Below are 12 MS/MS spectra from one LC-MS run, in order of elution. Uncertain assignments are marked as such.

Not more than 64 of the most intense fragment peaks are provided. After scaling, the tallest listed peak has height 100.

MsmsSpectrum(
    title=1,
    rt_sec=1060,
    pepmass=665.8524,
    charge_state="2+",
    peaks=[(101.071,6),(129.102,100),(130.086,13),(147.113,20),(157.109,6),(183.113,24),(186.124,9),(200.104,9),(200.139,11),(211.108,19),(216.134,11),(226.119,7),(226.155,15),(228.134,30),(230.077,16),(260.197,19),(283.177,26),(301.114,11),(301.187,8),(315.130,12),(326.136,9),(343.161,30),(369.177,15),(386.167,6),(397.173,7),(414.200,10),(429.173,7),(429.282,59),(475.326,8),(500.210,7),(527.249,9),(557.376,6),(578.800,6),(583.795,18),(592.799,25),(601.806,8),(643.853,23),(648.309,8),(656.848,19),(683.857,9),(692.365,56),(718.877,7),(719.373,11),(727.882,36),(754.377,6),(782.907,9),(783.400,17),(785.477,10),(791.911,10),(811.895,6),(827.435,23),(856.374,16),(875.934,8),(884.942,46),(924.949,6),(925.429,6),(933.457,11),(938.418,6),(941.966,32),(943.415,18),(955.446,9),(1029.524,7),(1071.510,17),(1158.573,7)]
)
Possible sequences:
* RQPEESESKLK	90%
Chemical formula: C55H95N17O21
Backbone bonds with an ion: 4 of 10
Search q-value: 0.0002
From protein: Protein SON (Son, Q9QX47)
Protein positions: 131-141
Neutral mass: 1329.690 Da
Matched peaks: Imm-Q = 101.071, y1-H2O = 129.102, y1-NH3 = 130.086, y1 = 147.113, y2 = 260.197, y4 = 475.326, b9-H2O 2+ = 527.249, y10-H2O 2+ = 578.800, b10-H2O 2+ = 583.795, b10 2+ = 592.799, prec-H2O 2+ = 656.848, b7 = 856.374, b8 = 943.415, b9 = 1071.510

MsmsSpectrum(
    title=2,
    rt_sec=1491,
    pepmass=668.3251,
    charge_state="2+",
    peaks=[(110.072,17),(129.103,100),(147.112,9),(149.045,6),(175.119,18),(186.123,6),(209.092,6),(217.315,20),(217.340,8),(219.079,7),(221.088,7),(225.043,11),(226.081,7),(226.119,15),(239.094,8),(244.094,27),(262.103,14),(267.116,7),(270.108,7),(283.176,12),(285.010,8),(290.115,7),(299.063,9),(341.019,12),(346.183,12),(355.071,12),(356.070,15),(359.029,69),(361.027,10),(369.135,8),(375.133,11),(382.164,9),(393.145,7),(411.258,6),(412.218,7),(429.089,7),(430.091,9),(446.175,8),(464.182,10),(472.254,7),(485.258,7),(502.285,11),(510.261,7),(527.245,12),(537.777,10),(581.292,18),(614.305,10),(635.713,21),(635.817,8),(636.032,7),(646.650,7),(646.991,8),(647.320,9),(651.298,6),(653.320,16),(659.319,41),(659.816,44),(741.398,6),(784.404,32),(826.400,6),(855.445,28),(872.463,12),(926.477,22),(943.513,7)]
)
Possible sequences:
* SSSMAAGLERNGR	99%
Chemical formula: C51H90N20O20S
Backbone bonds with an ion: 7 of 12
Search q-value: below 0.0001
From protein: BAR/IMD domain-containing adapter protein 2 (Baiap2, Q8BKX1)
Protein positions: 365-377
Neutral mass: 1334.636 Da
Matched peaks: y1 = 175.119, b3-H2O = 244.094, b3 = 262.103, internal SMA = 290.115, y3 = 346.183, b4-H2O = 375.133, b4 = 393.145, b5-H2O = 446.175, b5 = 464.182, y9 2+ = 472.254, y4-NH3 = 485.258, y4 = 502.285, y10 2+ = 537.777, y11 2+ = 581.292, y5-NH3 = 614.305, prec-H2O 2+ = 659.319, prec-NH3 2+ = 659.816, y7-NH3 = 784.404, y8-NH3 = 855.445, y8 = 872.463, y9-NH3 = 926.477, y9 = 943.513

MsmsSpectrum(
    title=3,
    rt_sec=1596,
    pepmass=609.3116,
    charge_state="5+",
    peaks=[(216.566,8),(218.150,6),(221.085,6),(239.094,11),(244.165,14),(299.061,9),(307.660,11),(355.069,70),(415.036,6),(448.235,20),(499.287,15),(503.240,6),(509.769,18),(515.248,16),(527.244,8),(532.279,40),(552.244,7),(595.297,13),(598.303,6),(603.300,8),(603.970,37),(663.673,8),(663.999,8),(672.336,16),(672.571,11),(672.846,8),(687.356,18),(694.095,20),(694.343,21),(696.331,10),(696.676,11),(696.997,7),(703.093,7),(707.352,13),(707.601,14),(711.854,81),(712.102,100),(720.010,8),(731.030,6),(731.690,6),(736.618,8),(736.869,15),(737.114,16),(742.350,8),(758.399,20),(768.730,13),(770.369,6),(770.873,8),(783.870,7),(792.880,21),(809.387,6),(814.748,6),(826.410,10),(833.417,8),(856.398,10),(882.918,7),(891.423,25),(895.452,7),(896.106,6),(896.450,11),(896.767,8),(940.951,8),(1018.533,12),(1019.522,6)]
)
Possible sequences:
* VVASSTGHLSDSSRGPPTKDPAHASTPPGTK	90%
Chemical formula: C128H208N40O46
Backbone bonds with an ion: 10 of 30
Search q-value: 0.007
Neutral mass: 3041.522 Da
Matched peaks: y9 2+ = 448.235, y5 = 499.287, y11 2+ = 532.279, y20 3+ = 663.673, y7 = 687.356, y22 3+ = 731.030, y8 = 758.399, y23 3+ = 768.730, b17-H2O 2+ = 809.387, y25 3+ = 833.417, y9 = 895.452, y27 3+ = 896.106

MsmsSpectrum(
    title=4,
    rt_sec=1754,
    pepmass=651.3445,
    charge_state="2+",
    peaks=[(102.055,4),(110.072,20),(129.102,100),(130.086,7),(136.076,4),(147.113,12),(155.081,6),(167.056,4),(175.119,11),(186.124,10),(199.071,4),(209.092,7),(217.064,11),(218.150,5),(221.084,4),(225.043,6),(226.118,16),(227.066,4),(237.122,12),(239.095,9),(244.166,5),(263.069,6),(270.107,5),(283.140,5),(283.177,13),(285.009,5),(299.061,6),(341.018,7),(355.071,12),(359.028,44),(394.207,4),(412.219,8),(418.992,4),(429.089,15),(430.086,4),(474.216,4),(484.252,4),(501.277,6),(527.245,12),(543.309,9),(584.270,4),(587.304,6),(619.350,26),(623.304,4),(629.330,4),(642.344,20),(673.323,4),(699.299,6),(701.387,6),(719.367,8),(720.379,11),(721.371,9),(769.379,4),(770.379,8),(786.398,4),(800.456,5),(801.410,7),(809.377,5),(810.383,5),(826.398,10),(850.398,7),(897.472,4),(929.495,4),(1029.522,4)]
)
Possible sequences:
* SEREVSLPTQR	90%
Chemical formula: C53H92N18O20
Backbone bonds with an ion: 6 of 10
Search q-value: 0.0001
From protein: Protein PRRC2B (Prrc2b, Q7TPM1)
Protein positions: 828-838
Neutral mass: 1300.674 Da
Matched peaks: Imm-E = 102.055, y1 = 175.119, b2-H2O = 199.071, y4-NH3 = 484.252, y4 = 501.277, y9 2+ = 543.309, b5-NH3 = 584.270, prec-H2O 2+ = 642.344, y6 = 701.387, y7 = 800.456, b7 = 801.410, y8 = 929.495

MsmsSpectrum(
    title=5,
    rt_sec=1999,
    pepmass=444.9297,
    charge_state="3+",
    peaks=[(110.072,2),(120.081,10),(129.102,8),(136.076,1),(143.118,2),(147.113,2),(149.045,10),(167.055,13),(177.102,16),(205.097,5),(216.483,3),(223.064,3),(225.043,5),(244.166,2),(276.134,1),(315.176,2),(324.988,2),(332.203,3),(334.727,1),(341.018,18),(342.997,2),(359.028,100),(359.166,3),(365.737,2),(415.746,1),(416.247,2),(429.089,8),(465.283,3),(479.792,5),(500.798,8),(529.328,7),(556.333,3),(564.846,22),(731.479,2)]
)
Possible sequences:
* GFAVVEIRSRAK	90%
Chemical formula: C59H101N19O16
Backbone bonds with an ion: 5 of 11
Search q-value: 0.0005
From protein: HECT domain E3 ubiquitin protein ligase 4 (Hectd4, E9Q2E4)
Protein positions: 3589-3600
Neutral mass: 1331.767 Da
Matched peaks: Imm-F = 120.081, y1-H2O = 129.102, y1 = 147.113, a2 = 177.102, b2 = 205.097, b3 = 276.134, internal SRA = 315.176, y6 2+ = 365.737, y8 2+ = 479.792, y9 2+ = 529.328, y10-NH3 2+ = 556.333, y10 2+ = 564.846

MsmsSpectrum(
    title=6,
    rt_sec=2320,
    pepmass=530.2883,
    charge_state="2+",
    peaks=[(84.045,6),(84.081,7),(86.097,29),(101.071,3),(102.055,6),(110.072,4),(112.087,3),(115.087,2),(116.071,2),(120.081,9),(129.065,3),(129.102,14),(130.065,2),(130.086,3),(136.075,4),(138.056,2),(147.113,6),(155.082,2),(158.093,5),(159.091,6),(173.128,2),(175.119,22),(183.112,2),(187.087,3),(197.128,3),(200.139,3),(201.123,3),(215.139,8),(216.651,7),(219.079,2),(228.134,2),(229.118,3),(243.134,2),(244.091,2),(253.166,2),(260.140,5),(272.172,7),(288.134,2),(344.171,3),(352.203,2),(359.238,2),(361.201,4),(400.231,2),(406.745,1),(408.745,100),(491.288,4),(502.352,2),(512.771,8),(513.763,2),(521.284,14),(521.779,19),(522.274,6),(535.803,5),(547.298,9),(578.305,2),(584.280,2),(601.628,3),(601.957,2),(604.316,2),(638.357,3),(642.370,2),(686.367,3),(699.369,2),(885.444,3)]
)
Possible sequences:
* QDIRSVWR	95%
Chemical formula: C46H74N16O13
Backbone bonds with an ion: 5 of 7
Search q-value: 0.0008
From protein: HECT domain E3 ubiquitin protein ligase 4 (Hectd4, E9Q2E4)
Protein positions: 3846-3853
Neutral mass: 1058.562 Da
Matched peaks: Imm-Q-NH3 = 84.045, Imm-L/I = 86.097, a1 = 101.071, Imm-R-NH3 = 112.087, y1-NH3 = 158.093, Imm-W = 159.091, y1 = 175.119, internal DI-CO = 201.123, internal DI = 229.118, b2 = 244.091, y2-NH3 = 344.171, y5 2+ = 352.203, y2 = 361.201, y6-NH3 2+ = 400.231, y6 2+ = 408.745, prec-H2O 2+ = 521.284, prec-NH3 2+ = 521.779, y4 = 547.298, y5-NH3 = 686.367, b6 = 699.369, b7 = 885.444

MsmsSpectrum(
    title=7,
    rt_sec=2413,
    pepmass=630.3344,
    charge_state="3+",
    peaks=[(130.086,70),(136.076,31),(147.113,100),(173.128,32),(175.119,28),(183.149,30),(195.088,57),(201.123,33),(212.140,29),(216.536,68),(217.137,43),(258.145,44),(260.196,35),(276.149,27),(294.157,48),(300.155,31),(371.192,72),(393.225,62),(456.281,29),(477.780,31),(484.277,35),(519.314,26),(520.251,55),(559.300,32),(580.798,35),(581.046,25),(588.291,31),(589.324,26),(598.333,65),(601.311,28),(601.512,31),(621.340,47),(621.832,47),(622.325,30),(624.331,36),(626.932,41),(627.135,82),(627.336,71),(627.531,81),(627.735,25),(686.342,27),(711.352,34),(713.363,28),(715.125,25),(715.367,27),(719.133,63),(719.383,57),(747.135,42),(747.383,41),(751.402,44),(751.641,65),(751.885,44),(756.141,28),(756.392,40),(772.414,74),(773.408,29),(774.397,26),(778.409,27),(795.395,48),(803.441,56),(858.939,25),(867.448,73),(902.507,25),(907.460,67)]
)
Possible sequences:
* MLQRDKPIEMQLTSAK	90%
Chemical formula: C80H141N23O25S2
Backbone bonds with an ion: 5 of 15
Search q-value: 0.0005
From protein: Armadillo repeat-containing protein 8 (Armc8, Q9DBR3)
Protein positions: 243-258
Neutral mass: 1887.981 Da
Matched peaks: y1-NH3 = 130.086, y1 = 147.113, y2-NH3 = 201.123, a2 = 217.137, y5 = 519.314, y10 2+ = 559.300, prec-H2O 3+ = 624.331, b6 = 772.414, y7 = 778.409, y8 = 907.460

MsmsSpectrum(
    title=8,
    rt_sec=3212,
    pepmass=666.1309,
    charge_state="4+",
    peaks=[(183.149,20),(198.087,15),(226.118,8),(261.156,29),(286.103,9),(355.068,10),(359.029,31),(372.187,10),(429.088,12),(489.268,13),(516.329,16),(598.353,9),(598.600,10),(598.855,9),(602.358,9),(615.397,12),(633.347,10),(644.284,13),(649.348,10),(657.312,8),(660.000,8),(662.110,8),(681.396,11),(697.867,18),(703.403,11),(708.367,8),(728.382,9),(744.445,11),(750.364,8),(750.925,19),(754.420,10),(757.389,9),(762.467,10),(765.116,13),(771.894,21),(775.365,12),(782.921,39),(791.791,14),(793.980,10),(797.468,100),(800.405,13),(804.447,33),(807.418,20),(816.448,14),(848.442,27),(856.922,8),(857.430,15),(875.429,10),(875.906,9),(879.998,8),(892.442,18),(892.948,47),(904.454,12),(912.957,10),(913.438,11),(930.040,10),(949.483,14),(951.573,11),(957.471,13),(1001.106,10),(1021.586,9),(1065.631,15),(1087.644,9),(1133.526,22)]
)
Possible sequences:
* GDVPTKRPPVLRAGVNTVTTLVENK	90%
Chemical formula: C116H201N35O36
Backbone bonds with an ion: 9 of 24
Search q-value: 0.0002
Neutral mass: 2660.494 Da
Matched peaks: y2 = 261.156, y3-H2O = 372.187, y4 = 489.268, y22 4+ = 598.353, y22 4+ isotope = 598.600, y22 4+ 2nd isotope = 598.855, y5 = 602.358, y6 = 703.403, b7 = 754.420, y21 3+ = 765.116, y22 3+ = 797.468, y7 = 804.447, b17 2+ = 879.998, b20-H2O 2+ = 1021.586, y20-H2O 2+ = 1087.644

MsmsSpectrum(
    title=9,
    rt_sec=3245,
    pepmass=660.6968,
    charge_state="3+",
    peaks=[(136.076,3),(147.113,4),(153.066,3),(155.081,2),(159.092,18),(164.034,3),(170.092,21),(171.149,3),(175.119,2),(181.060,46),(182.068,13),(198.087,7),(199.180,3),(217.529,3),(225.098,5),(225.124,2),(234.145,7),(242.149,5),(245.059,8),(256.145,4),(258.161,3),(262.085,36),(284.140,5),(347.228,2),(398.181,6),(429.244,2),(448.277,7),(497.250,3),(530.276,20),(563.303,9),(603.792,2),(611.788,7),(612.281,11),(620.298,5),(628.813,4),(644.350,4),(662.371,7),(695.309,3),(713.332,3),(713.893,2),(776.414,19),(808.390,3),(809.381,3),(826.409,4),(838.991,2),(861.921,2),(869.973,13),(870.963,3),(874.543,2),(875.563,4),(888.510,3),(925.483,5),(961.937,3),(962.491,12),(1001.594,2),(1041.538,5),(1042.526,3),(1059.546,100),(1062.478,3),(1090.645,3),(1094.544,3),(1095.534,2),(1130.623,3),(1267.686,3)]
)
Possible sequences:
* IQAEISAHELTLEELRK	90%
Chemical formula: C86H146N24O29
Backbone bonds with an ion: 6 of 16
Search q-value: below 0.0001
From protein: Utrophin (Utrn, E9Q6R7)
Protein positions: 1380-1396
Neutral mass: 1979.069 Da
Matched peaks: y1 = 147.113, b2-NH3 = 225.124, b2 = 242.149, y15 2+ = 869.973, y7 = 888.510, y16-NH3 2+ = 925.483, y8 = 1001.594, y9 = 1130.623, y10 = 1267.686
Further peaks fit a co-eluting peptide: NM[+15.9949]PWNVDTLSK (2+), giving y2 = 234.145, b2 = 262.085, y3 = 347.228, y4 = 448.277, y5 = 563.303, y6 = 662.371, y7 = 776.414, y8 = 962.491, y9 = 1059.546

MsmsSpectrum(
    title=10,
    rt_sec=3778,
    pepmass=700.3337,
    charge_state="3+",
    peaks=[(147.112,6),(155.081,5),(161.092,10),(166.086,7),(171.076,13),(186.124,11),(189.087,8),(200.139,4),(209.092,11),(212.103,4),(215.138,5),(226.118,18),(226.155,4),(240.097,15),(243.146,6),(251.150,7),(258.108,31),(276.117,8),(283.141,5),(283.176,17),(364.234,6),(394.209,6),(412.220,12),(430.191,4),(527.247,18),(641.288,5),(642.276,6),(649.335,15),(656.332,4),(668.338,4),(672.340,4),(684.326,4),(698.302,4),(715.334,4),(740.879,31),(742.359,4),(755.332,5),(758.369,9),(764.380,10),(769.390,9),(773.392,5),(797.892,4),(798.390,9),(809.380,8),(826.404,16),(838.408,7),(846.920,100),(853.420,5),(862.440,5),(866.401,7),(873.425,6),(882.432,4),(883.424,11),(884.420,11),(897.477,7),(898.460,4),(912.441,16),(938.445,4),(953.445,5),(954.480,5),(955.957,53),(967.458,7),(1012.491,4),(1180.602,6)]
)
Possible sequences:
* STSMPDSGRPAFRVVDTEF	90%
Chemical formula: C90H139N25O31S
Backbone bonds with an ion: 7 of 18
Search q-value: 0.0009
From protein: Cyclin-dependent kinase 16 (Cdk16, Q04735)
Protein positions: 478-496
Neutral mass: 2097.979 Da
Matched peaks: a2 = 161.092, y1 = 166.086, b2-H2O = 171.076, b2 = 189.087, b3-H2O = 258.108, b3 = 276.117, y13 2+ = 740.879, y14 2+ = 798.390, y15-NH3 2+ = 838.408, y15 2+ = 846.920, y16 2+ = 912.441, y17 2+ = 955.957, b18 2+ = 967.458, y10 = 1180.602

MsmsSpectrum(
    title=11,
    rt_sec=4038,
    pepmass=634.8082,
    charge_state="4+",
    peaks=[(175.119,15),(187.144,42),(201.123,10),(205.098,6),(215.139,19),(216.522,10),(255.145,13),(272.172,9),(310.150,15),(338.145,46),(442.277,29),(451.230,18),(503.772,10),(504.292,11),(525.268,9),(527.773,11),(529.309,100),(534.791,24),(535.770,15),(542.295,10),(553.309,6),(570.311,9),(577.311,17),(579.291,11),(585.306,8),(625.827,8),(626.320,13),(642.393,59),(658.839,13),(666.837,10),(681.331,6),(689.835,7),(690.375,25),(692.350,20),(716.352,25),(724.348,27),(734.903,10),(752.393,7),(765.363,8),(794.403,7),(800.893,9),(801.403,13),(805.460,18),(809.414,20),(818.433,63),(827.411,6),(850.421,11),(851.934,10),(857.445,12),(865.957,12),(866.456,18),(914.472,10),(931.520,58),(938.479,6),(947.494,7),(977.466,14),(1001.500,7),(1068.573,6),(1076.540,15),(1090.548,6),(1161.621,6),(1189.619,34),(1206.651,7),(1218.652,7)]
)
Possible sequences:
* TIIDM[+15.9949]SSANGVDYVIMGMPHRGR	70%
* TIIDMSSANGVDYVIM[+15.9949]GMPHRGR	10%
* TIIDMSSANGVDYVIMGM[+15.9949]PHRGR	10%
These differ only in where the modification sits.
From protein: 2-oxoglutarate dehydrogenase complex component E1 (Ogdh, Q60597)
Protein positions: 292-314
Neutral mass: 2535.204 Da
Matched peaks for the leading candidate: y1 = 175.119, a2 = 187.144, b2 = 215.139, y9 2+ = 527.773, y10 2+ = 577.311, y11 2+ = 658.839, y12 2+ = 716.352, y14 2+ = 794.403

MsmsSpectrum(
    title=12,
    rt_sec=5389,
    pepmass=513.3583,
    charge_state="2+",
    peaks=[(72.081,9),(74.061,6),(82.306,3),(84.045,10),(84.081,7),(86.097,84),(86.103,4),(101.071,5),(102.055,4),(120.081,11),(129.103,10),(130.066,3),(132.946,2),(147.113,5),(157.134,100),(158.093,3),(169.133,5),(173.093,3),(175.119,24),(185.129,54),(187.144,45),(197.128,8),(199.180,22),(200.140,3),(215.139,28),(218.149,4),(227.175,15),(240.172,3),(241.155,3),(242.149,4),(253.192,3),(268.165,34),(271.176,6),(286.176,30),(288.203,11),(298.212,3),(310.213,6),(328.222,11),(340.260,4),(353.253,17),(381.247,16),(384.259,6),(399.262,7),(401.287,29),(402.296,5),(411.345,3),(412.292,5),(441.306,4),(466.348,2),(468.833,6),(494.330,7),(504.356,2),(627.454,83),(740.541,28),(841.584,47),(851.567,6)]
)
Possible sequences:
* ALTLLIILR	99%
Chemical formula: C49H92N12O11
Backbone bonds with an ion: 6 of 8
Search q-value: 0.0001
From protein: HECT domain E3 ubiquitin protein ligase 4 (Hectd4, E9Q2E4)
Protein positions: 3358-3366
Neutral mass: 1024.702 Da
Matched peaks: Imm-T = 74.061, Imm-L/I = 86.097, a2 = 157.134, y1-NH3 = 158.093, y1 = 175.119, b2 = 185.129, internal LT-CO = 187.144, internal LT-H2O = 197.128, internal LL-CO = 199.180, internal LT = 215.139, internal LL = 227.175, b3-H2O = 268.165, y2-NH3 = 271.176, b3 = 286.176, y2 = 288.203, internal LTL-H2O = 310.213, internal LTL = 328.222, internal LLI = 340.260, b4-H2O = 381.247, y3-NH3 = 384.259, b4 = 399.262, y3 = 401.287, y7-H2O 2+ = 412.292, internal LTLL = 441.306, y8-H2O 2+ = 468.833, b5-H2O = 494.330, prec-H2O 2+ = 504.356, y5 = 627.454, y6 = 740.541, y7 = 841.584

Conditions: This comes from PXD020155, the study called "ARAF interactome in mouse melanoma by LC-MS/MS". Source organism: Mus musculus. The study asks which proteins bind ARAF in NRAS-mutated mouse melanoma cells. Endogenous ARAF was immunoprecipitated from ARAF-only cells (BRAF and CRAF double knockout, 5 replicates) and from control cells with shRNA knockdown of ARAF (4 replicates). The immune complexes were compared by label-free quantitative LC-MS/MS. Experimental condition: strain: NRAS-mutated mouse melanoma cells; material: cultured melanoma cells; medium: HAM F-12 with 10% fetal bovine serum; extract: anti-ARAF immunoprecipitation, on-bead tryptic digest. The digest was prepared with trypsin. The fragmentation method was HCD, and the measurements were made on Q Exactive HF-X.